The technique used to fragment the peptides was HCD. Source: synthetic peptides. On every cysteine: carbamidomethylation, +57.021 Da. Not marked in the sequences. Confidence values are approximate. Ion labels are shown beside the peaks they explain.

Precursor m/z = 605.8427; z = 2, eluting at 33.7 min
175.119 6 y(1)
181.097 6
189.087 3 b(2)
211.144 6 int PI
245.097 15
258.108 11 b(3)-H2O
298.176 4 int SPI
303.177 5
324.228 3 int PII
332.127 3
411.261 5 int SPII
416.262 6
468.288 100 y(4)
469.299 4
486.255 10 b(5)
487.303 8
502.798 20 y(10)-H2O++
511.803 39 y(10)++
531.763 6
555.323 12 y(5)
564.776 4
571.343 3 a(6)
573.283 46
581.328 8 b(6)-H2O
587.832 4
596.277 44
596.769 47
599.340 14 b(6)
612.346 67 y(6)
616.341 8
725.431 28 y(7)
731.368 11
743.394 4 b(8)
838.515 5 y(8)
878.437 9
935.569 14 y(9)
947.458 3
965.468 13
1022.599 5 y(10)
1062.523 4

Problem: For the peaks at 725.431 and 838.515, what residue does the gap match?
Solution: The gap equals 113.084 and corresponds to leucine or isoleucine (L/I), which has a residue mass of 113.084.

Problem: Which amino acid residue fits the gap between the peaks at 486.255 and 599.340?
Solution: A residue mass of 113.084, that of leucine or isoleucine (L/I), matches the observed gap of 113.085.

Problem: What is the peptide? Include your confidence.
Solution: STSPIIGSPPVR
Posterior probability: 0.99

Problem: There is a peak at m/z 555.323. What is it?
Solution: At m/z 555.323 the ion is y(5), which denotes the last 5 residues (SPPVR), charge 1+.